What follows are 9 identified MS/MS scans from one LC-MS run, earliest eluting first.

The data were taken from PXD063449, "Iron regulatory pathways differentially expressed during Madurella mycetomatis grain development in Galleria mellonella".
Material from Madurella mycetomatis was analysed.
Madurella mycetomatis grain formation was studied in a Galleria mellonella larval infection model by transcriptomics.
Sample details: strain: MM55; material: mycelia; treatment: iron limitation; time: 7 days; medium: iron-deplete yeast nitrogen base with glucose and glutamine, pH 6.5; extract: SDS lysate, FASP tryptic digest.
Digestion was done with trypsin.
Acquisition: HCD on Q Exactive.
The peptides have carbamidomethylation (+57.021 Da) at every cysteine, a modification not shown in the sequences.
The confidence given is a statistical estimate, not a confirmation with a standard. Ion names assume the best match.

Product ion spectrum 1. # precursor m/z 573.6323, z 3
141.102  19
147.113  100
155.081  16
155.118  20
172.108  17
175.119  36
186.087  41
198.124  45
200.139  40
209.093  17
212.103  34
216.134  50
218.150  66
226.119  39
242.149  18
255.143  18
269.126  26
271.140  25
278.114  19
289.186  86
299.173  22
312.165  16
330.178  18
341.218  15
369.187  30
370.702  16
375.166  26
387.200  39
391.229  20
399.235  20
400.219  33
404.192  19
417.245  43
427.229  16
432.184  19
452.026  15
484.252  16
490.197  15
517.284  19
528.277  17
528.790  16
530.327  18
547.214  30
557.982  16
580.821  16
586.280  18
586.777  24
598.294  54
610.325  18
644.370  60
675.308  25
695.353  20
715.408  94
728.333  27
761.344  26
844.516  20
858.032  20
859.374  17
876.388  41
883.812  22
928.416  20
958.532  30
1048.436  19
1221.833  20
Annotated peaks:
147.11 → y1 +K
218.15 → y2 +A
289.19 → y3 +A
417.25 → y4 +Q
530.33 → y5 +I
644.37 → y6 +N
715.41 → y7 +A
958.53 → y9 +DK
695.35 → y13++
330.18 → b4
387.20 → b5 +G
484.25 → b6 +P
598.29 → b7 +N
761.34 → b8 +Y
876.39 → b9 +D
200.14 → y2-H2O
399.24 → y4-H2O
400.22 → y4-NH3
312.17 → b4-H2O
369.19 → b5-H2O
859.37 → b9-NH3
586.28 → b12-H2O++
586.78 → b12-NH3++
155.08 → int. GP
186.09 → int. AN
198.12 → int. SK-H2O
212.10 → int. PN
216.13 → int. SK
242.15 → int. IQ
269.13 → int. GPN
271.14 → int. QAA
278.11 → int. NY
299.17 → int. ANI
375.17 → int. PNY
427.23 → int. ANIQ
490.20 → int. PNYD
Best candidate: GGSKGPNYDKANIQAAK
Probability correct: 98%
Precursor error: +0.2 ppm
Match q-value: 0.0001
From protein: Phospho-2-dehydro-3-deoxyheptonate aldolase (MMYC01_209645, A0A175VQ54)
Order not shown by the fragments: G1-K4

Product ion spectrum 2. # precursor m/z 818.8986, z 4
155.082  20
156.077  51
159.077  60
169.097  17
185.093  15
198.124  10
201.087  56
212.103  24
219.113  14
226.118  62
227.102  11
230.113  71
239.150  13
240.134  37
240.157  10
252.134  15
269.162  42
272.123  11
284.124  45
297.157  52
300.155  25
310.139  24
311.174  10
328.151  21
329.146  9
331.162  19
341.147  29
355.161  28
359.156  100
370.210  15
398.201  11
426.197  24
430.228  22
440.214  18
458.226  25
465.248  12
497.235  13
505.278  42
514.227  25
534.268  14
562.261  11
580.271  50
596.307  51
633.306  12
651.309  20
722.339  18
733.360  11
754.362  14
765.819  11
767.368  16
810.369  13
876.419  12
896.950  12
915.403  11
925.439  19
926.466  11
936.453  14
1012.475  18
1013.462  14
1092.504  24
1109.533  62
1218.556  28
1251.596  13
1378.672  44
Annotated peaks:
156.08 → y1 +H
269.16 → y2 +I
370.21 → y3 +T
596.31 → y5 +PE
767.37 → y7 +GN
925.44 → y9 +GT
1012.48 → y10 +S
1109.53 → y11 +P
1378.67 → y14 +PTA
896.95 → y18++
159.08 → b2 +SA
230.11 → b3 +A
359.16 → b4 +E
458.23 → b5 +V
754.36 → b9
426.20 → y8-NH3++
1092.50 → y11-NH3
1251.60 → y26-NH3++
212.10 → b3-H2O
341.15 → b4-H2O
440.21 → b5-H2O
331.16 → a4
430.23 → a5
155.08 → int. PG
169.10 → int. AP
185.09 → int. PS
201.09 → int. AE
226.12 → int. PGA
227.10 → int. PE
240.13 → int. AAP
272.12 → int. AAE
284.12 → int. PAD
297.16 → int. PGAA
300.16 → int. AEV
310.14 → int. PET-H2O
311.17 → int. AAPA
328.15 → int. PET
329.15 → int. ADAA
355.16 → int. APAD
465.25 → int. PGAAPA
497.24 → int. PADAAA
514.23 → int. PSGTGN
Best candidate: SAAEVPGAAPADAAATESAQKPTAPSGTGNPETIH
Probability correct: 90%
Precursor error: +1.8 ppm
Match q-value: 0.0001
From protein: Protein vip1 (MMYC01_209244, A0A175VS59)
Order not shown by the fragments: S1-A2, P6-A9, P10-E17, S18-K21, P22-A24, G27-T28, G29-N30, P31-E32

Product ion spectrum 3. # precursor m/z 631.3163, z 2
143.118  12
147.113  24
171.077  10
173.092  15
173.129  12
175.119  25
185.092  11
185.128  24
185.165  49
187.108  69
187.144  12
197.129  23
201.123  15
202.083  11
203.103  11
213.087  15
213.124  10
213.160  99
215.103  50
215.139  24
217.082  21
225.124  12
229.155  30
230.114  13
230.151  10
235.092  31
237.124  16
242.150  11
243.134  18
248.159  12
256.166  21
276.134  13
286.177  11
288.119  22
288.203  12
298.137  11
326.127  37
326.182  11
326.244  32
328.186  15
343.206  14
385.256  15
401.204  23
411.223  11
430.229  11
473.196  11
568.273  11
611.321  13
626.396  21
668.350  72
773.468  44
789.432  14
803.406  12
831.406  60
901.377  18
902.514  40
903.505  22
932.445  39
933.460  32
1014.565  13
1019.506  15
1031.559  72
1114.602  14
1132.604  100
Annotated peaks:
147.11 → y1 +K
248.16 → y2 +T
789.43 → y7
326.13 → b3 +MGH
473.20 → b4 +F
901.38 → b8
230.15 → y2-H2O
568.27 → b5-H2O
298.14 → a3
Best candidate: MGHFLADELTK
Probability correct: 90%
Precursor error: +0.6 ppm
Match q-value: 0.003
From protein: Cys-Gly metallodipeptidase dug1 (MMYC01_205221, A0A175W7S5)
Order not shown by the fragments: M1-H3, L5-E8
Further peaks fit a co-eluting peptide: DVLTYGGPNPAR, 2+, precursor 630.32. Ions: y1 175.12, b2 215.10, b3 328.19, y3 343.21, y6 611.32, y8 831.41

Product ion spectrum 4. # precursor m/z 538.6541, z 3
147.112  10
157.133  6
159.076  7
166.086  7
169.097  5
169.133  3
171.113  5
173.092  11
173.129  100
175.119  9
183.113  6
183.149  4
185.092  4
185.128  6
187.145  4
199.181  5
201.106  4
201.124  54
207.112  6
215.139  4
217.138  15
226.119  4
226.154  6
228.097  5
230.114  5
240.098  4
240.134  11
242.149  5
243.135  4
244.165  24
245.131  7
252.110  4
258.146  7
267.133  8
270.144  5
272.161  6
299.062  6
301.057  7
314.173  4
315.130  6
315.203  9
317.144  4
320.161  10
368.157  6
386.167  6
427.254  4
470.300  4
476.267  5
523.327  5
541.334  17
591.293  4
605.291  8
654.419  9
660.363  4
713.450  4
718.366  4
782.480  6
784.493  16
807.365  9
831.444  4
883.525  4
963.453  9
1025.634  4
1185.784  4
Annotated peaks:
147.11 → y1 +K
244.17 → y2 +P
713.45 → y6
784.49 → y7 +A
1025.63 → y10 +GAI
201.12 → b2 +TV
226.15 → y2-H2O
183.11 → b2-H2O
173.13 → a2
230.11 → int. TGA
242.15 → int. GAI
314.17 → int. ALE
317.14 → int. STGA
427.25 → int. IALE
470.30 → int. LEKV
Best candidate: TVISSTGAIALEKVPK
Probability correct: 90%
Precursor error: +0.3 ppm
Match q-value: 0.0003
From protein: Dihydrolipoyl dehydrogenase (MMYC01_204952, A0A175W4E2)
Order not shown by the fragments: T1-V2, I3-T6, G7-I9, L11-V14

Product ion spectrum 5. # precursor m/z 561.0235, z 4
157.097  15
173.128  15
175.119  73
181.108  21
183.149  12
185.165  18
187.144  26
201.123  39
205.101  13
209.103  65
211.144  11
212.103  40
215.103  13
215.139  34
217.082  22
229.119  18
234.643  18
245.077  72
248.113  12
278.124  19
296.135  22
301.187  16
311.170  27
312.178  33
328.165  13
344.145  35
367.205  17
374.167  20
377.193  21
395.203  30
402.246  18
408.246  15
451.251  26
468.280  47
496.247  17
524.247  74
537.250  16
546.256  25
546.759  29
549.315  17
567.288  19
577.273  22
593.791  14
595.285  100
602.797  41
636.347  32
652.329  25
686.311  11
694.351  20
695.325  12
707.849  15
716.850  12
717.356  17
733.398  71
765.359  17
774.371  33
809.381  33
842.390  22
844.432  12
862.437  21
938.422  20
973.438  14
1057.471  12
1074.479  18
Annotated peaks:
175.12 → y1 +R
468.28 → y3 +HR
234.64 → y3++
546.26 → y8++
602.80 → y9++ +I
652.33 → y10++ +V
716.85 → y11++ +E
774.37 → y12++ +D
209.10 → b2 +HA
296.14 → b3 +S
395.20 → b4 +V
524.25 → b5 +E
595.29 → b6 +A
694.35 → b7 +V
809.38 → b8 +D
938.42 → b9 +E
765.36 → b14++
451.25 → y3-NH3
695.33 → y5-NH3
842.39 → y6-NH3
973.44 → y7-NH3
1074.48 → y8-NH3
537.25 → y8-H2O++
593.79 → y9-H2O++
707.85 → y11-H2O++
278.12 → b3-H2O
377.19 → b4-H2O
577.27 → b6-H2O
181.11 → a2
496.25 → a5
567.29 → a6
187.14 → int. IT-CO
201.12 → int. VE-CO
215.10 → int. VD
215.14 → int. IT
217.08 → int. DE-CO
229.12 → int. VE
245.08 → int. DE
344.15 → int. VDE
546.76 → y8++ M+1
717.36 → y11++ M+1
Best candidate: HASVEAVDEVITMFEDHRR
Probability correct: 99%
Precursor error: +0.2 ppm
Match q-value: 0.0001
From protein: Serine--tRNA ligase, cytoplasmic (MMYC01_200713, A0A175WDN5)
Order not shown by the fragments: H1-A2, T12-F14, E15-D16, H17-R18
Further peaks fit a co-eluting peptide: EYTPNVIEPSFGIGR, 3+, precursor 560.29. Ions: y4 402.25, y5 549.32, y6 636.35, y7 733.40, y8 862.44

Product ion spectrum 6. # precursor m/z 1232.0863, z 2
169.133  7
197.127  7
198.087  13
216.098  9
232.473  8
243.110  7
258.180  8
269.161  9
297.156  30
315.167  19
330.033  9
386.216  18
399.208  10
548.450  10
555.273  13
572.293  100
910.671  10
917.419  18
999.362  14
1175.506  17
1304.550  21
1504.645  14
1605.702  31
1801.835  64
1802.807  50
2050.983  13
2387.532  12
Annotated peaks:
386.22 → y3 +PNR
572.29 → y4 +W
917.42 → y7 +ETD
1175.51 → y9 +EE
1304.55 → y10 +E
1504.65 → y12 +TV
1605.70 → y13 +T
1801.84 → y15 +PV
216.10 → b3 +GAS
315.17 → b4 +V
555.27 → y4-NH3
198.09 → b3-H2O
297.16 → b4-H2O
169.13 → int. PV-CO
197.13 → int. PV
Best candidate: GASVVFTPVTTVEEEETDWPNR
Probability correct: 90%
Precursor error: -0.9 ppm
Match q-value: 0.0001
From protein: ATP-dependent 6-phosphofructokinase (MMYC01_206526, A0A175VSN8)
Order not shown by the fragments: G1-S3, V5-T7, P8-V9, T11-V12, E16-D18, P20-R22

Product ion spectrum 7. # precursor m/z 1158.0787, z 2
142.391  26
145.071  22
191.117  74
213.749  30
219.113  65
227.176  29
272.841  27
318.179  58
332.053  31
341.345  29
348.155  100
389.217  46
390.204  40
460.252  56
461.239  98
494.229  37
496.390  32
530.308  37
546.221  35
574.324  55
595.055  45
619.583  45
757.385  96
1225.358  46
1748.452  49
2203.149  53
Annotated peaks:
318.18 → y4
389.22 → y5 +A
460.25 → y6 +A
757.39 → y9 +PAE
219.11 → b2 +AF
348.16 → b3 +E
461.24 → b4 +L
574.32 → b5 +L
191.12 → a2
227.18 → int. LL
390.20 → int. FEL
Best candidate: AFELLIGQIEDSQNPAEAAGGGK
Probability correct: 90%
Precursor error: -0.5 ppm
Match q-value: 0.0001
From protein: GTP-binding protein rhb1 (MMYC01_200712, A0A175WE29)
Order not shown by the fragments: A1-F2, I6-N14, P15-E17, G20-K23

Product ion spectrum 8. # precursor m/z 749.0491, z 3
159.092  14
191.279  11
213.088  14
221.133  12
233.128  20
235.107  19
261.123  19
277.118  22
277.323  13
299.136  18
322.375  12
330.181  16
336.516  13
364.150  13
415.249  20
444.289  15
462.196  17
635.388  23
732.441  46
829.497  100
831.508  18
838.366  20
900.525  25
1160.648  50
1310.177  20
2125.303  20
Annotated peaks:
635.39 → y5
732.44 → y6 +P
829.50 → y7 +P
415.25 → y7++
900.53 → y8 +A
1160.65 → y10 +PY
330.18 → b3-H2O
233.13 → int. YP-CO
235.11 → int. SF
261.12 → int. YP
277.12 → int. FE
299.14 → int. PSN
364.15 → int. SFE
462.20 → int. PSNY
Best candidate: LSFEFPSNYPYAPPTVLFR
Probability correct: 90%
Precursor error: -0.0 ppm
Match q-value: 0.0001
From protein: Ubiquitin-conjugating enzyme E2 2 (MMYC01_200234, A0A175WIK7)
Order not shown by the fragments: L1-Y9, P10-Y11, T15-R19

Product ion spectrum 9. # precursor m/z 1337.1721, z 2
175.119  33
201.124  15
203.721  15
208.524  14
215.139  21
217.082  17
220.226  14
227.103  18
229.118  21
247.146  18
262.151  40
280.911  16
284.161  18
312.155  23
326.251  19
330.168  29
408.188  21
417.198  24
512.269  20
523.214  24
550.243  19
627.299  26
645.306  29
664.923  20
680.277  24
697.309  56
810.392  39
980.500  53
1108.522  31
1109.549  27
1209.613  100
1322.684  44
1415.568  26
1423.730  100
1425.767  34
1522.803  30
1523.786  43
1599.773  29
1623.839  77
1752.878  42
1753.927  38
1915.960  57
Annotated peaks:
175.12 → y1 +R
550.24 → y4 +CNT
697.31 → y5 +F
810.39 → y6 +I
980.50 → y8 +AV
1209.61 → y10 +TQ
1322.68 → y11 +I
1423.73 → y12 +T
1522.80 → y13 +V
1623.84 → y14 +T
1752.88 → y15 +E
1915.96 → y16 +Y
229.12 → b2 +LD
330.17 → b3 +T
645.31 → b6 +LSD
680.28 → y5-NH3
312.16 → b3-H2O
512.27 → b5-H2O
627.30 → b6-H2O
201.12 → a2
215.14 → int. TL
217.08 → int. DT
417.20 → int. DTLS
Best candidate: LDTLSDLYETVTITQAVIFCNTR
Probability correct: 99%
Precursor error: -2.6 ppm
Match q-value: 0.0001
From protein: ATP-dependent RNA helicase eIF4A (MMYC01_208751, A0A175VR56)
Order not shown by the fragments: L1-D2, L4-D6, T14-Q15, A16-V17, C20-T22